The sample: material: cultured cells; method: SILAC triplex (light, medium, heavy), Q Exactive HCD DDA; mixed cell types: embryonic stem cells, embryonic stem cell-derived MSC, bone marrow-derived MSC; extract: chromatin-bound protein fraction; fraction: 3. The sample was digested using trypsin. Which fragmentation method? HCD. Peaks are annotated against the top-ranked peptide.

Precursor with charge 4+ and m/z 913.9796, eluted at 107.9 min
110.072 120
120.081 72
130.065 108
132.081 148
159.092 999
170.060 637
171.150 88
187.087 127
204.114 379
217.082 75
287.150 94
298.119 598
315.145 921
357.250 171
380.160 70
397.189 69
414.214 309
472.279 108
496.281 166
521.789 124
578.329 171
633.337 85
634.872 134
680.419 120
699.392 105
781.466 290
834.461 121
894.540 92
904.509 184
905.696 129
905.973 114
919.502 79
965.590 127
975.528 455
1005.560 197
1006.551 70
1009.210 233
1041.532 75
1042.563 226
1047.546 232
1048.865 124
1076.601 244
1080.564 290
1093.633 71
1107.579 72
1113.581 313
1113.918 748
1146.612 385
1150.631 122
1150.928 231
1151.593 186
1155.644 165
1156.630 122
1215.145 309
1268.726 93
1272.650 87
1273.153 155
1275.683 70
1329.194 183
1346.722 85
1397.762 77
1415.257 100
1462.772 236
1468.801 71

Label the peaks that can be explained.
* 680.419 = y6
* 781.466 = y7 +T
* 894.540 = y8 +I
* 965.590 = y9 +A
* 1093.633 = y10 +Q
* 919.502 = y16²⁺
* 1041.532 = y18²⁺ +ED
* 1146.612 = y20²⁺ +PL
* 1215.145 = y21²⁺ +H
* 1272.650 = y22²⁺ +D
* 1329.194 = y23²⁺ +L
* 1462.772 = y26²⁺ +PGI
* 975.528 = y26³⁺
* 1009.210 = y27³⁺ +T
* 1047.546 = y28³⁺ +D
* 1080.564 = y29³⁺ +V
* 1113.581 = y30³⁺ +V
* 315.145 = b2 +WQ
* 414.214 = b3 +V
* 1076.601 = y10-NH3
* 298.119 = b2-NH3
* 397.189 = b3-NH3
* 287.150 = a2
* 217.082 = internal DT
* 633.337 = internal PGILDH
* 110.072 = immonium H
* 159.092 = immonium W
* 1113.918 = y30³⁺ iso1
* 1273.153 = y22²⁺ iso1

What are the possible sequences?
WQVVDTPGILDHPLEDRNTIEMQAITALAHLR
Match confidence: 99%

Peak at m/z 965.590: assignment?
That peak, m/z 965.590, is y9: the last 9 residues (AITALAHLR), charge 1+.